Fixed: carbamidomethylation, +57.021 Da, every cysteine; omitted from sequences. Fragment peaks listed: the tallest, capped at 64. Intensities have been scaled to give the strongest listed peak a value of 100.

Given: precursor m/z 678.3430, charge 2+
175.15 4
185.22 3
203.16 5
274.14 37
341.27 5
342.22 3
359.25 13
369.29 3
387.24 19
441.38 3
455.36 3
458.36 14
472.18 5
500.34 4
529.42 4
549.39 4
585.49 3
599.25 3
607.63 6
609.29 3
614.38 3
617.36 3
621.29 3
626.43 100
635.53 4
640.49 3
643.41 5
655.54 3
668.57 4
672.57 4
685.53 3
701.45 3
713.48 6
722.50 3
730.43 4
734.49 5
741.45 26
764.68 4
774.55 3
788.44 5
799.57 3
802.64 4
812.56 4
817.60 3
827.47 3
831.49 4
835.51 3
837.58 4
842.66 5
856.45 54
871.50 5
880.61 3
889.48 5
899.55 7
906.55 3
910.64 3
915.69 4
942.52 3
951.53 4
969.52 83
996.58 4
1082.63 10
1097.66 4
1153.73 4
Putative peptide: SDAILDDPAPSVR (95%)
PTMs: none
Formula: C57H94N16O22
Explained intensity: 68%
Bonds covered: 8 of 12
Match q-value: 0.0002
Neutral mass: 1354.671 Da
Residues the ladder does not order: S1-D2, P10-R13
Identified fragments:
175.15 4 n/a
185.22 3 n/a
203.16 5 b2
274.14 37 b3 or y2
341.27 5 n/a
342.22 3 n/a
359.25 13 a4
369.29 3 b4-H2O
387.24 19 b4
441.38 3 y4-NH3
455.36 3 n/a
458.36 14 y4
472.18 5 n/a
500.34 4 b5
529.42 4 y5
549.39 4 n/a
585.49 3 n/a
599.25 3 n/a
607.63 6 n/a
609.29 3 n/a
614.38 3 n/a
617.36 3 n/a
621.29 3 n/a
626.43 100 y6
635.53 4 n/a
640.49 3 n/a
643.41 5 n/a
655.54 3 n/a
668.57 4 n/a
672.57 4 n/a
685.53 3 n/a
701.45 3 n/a
713.48 6 n/a
722.50 3 n/a
730.43 4 b7
734.49 5 n/a
741.45 26 y7
764.68 4 n/a
774.55 3 n/a
788.44 5 n/a
799.57 3 n/a
802.64 4 n/a
812.56 4 n/a
817.60 3 n/a
827.47 3 b8
831.49 4 n/a
835.51 3 n/a
837.58 4 n/a
842.66 5 n/a
856.45 54 y8
871.50 5 n/a
880.61 3 n/a
889.48 5 n/a
899.55 7 n/a
906.55 3 n/a
910.64 3 n/a
915.69 4 n/a
942.52 3 n/a
951.53 4 y9-H2O
969.52 83 y9
996.58 4 n/a
1082.63 10 y10
1097.66 4 n/a
1153.73 4 y11

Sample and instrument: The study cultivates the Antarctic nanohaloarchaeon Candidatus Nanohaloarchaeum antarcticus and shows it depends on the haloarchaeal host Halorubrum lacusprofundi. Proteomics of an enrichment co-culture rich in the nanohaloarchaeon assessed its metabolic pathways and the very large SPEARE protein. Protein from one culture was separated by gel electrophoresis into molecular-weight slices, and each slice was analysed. Recorded for this sample: run type: fraction series; organism: Candidatus Nanohaloarchaeum antarcticus with Halorubrum lacusprofundi (enrichment co-culture); material: cells (whole cell protein extract); extract: SDS-PAGE gel slice, in-gel trypsin digest; fraction: gel slice below 52 kDa. Digestion was done with trypsin. The measurements were made on Orbitrap Fusion Lumos. Fragment masses are of low resolution, good to about 0.5 m/z.